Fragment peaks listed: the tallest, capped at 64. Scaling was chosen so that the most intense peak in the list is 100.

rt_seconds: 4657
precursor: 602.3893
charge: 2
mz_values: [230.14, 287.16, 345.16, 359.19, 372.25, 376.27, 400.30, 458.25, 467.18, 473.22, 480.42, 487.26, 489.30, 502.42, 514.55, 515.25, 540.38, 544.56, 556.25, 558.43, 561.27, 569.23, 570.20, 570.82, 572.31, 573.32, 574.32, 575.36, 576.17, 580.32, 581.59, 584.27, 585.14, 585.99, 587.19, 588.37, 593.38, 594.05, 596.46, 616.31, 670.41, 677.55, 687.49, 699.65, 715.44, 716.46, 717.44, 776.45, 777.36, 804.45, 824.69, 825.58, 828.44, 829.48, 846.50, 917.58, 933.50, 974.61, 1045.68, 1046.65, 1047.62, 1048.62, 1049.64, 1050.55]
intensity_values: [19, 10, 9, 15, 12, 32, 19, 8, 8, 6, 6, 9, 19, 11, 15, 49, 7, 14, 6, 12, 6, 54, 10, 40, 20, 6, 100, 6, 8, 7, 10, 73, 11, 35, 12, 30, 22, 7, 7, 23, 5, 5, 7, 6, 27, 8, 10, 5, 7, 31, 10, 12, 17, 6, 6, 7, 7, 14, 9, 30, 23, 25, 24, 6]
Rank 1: (+229.16)-GISEVLK(+229.16)
Estimated probability: 99%
PTMs: a TMT 6/10/11-plex tag on the N-terminus and a TMT 6/10/11-plex tag on K7
Elemental formula: C49[13C]8H100N10[15N]2O15
Theoretical neutral mass: 1202.7640 Da
Error: +0.0 ppm
Protein match: DNA ligase 1 (LIG1, P18858)
Observed mass: 1202.764 Da
Assigned peaks: 287.16 is b1, 359.19 is y1-NH3 or y4 2+, 372.25 is a2, 376.27 is y1, 400.30 is b2, 487.26 is b3, 489.30 is y2, 588.37 is y3, 593.38 is parent-H2O 2+, 616.31 is b4, 715.44 is b5, 716.46 is b5 isotope, 717.44 is y4, 804.45 is y5, 828.44 is b6, 829.48 is b6 isotope, 917.58 is y6

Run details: Sample: Homo sapiens. Live SH-SY5Y cells treated with probe (5 µM) ± competitor (25 µM) 30 min; lysis, CuAAC click to biotin-azide, MeOH/CHCl3 precipitation, reduction/alkylation, streptavidin enrichment, on-bead trypsin digestion, TMT labelling, fractionation; Orbitrap Fusion Lumos. The sample: strain: SH-SY5Y; material: cell lysate; extract: streptavidin enrichment of probe-labelled proteins. Protease: trypsin. The mass spectrometer used was Orbitrap Fusion Lumos, with CID as the fragmentation method. Fragment tolerance: 0.5 m/z.